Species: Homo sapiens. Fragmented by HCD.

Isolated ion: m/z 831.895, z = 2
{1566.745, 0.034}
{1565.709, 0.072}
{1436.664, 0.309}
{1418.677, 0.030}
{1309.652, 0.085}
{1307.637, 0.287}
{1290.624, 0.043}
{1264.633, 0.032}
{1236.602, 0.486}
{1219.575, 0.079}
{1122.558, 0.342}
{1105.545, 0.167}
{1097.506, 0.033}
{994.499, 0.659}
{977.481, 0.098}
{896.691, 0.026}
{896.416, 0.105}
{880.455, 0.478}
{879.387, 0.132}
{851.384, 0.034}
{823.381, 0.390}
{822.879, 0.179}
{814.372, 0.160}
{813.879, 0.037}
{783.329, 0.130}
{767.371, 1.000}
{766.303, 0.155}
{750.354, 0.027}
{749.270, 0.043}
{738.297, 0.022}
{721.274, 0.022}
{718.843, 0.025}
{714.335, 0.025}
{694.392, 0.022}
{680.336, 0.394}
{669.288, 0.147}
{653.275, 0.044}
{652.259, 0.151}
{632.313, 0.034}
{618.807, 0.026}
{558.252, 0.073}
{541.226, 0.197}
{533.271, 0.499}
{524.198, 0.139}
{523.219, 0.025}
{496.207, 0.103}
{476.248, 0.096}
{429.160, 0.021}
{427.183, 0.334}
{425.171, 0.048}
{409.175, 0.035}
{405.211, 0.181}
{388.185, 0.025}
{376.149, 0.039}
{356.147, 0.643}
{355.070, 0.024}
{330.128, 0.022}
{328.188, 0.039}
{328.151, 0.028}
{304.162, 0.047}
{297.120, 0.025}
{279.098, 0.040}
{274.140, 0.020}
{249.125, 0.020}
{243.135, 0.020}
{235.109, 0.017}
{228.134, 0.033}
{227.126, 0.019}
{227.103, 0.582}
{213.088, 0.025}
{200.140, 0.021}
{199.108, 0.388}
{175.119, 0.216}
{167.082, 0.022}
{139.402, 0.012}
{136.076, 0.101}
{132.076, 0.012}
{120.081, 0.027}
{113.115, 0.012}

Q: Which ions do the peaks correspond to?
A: 175.119 = y1, 304.162 = y2, 405.211 = y3, 476.248 = y4, 533.271 = y5, 680.336 = y6, 767.371 = y7, 880.455 = y8, 994.499 = y9, 1122.558 = y10, 1236.602 = y11, 618.807 = y11^2, 1307.637 = y12, 718.843 = y13^2, 227.103 = b2, 356.147 = b3, 427.183 = b4, 541.226 = b5, 669.288 = b6, 783.329 = b7, 896.416 = b8, 388.185 = y3-NH3, 977.481 = y9-NH3, 1219.575 = y11-NH3, 1418.677 = y13-H2O, 409.175 = b4-H2O, 523.219 = b5-H2O, 524.198 = b5-NH3, 652.259 = b6-NH3, 766.303 = b7-NH3, 879.387 = b8-NH3, 199.108 = a2, 328.151 = a3, 822.879 = p-H2O^2, 823.381 = p-NH3^2, 200.140 = internal NL-CO, 228.134 = internal NL, 235.109 = internal SF, 330.128 = internal EEA, 120.081 = F immonium

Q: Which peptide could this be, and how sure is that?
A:
  PEEANQNLSFGATER, 0.99

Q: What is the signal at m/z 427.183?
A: The peak at m/z 427.183 comes from b4, that is, the first 4 residues (PEEA), charge 1+.

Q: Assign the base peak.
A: Identity of m/z 767.371: y7 - the last 7 residues (SFGATER), charge 1+.

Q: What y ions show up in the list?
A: y1, y2, y3, y4, y5, y6, y7, y8, y9, y10, y11, y12 and y13.